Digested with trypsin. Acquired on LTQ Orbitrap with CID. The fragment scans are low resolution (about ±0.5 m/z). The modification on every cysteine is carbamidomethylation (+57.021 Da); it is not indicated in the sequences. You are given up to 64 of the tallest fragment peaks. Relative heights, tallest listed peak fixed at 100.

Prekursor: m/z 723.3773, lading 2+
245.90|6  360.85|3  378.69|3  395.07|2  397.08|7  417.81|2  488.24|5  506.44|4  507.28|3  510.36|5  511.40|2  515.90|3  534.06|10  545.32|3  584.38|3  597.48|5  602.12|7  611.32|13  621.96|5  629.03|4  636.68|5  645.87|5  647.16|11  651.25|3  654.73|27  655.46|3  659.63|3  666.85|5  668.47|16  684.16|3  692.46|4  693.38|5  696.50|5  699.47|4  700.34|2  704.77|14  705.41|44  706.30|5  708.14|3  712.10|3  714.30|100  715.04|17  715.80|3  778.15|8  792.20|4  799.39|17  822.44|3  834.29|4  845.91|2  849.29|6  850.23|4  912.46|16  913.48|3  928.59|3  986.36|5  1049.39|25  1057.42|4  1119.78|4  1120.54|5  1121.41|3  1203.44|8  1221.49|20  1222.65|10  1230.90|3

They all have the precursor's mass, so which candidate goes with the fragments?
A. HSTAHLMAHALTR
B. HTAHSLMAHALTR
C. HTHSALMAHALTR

HSTAHLMAHALTR, choice A. b and y ions matched in the spectrum: 17 for A, 12 for B and 12 for C.

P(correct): 99%
Labelled peaks: 397.08 [b4] | 534.06 [b5] | 611.32 [y11 2+] | 647.16 [b6] | 651.25 [y6-NH3] | 654.73 [y12 2+] | 668.47 [y6] | 714.30 [precursor-H2O 2+] | 778.15 [b7] | 799.39 [y7] | 849.29 [b8] | 850.23 [b8 13C] | 912.46 [y8] | 913.48 [y8 13C] | 986.36 [b9] | 1049.39 [y9] | 1057.42 [b10] | 1120.54 [y10] | 1121.41 [y10 13C] | 1203.44 [y11-H2O] | 1221.49 [y11] | 1222.65 [y11 13C]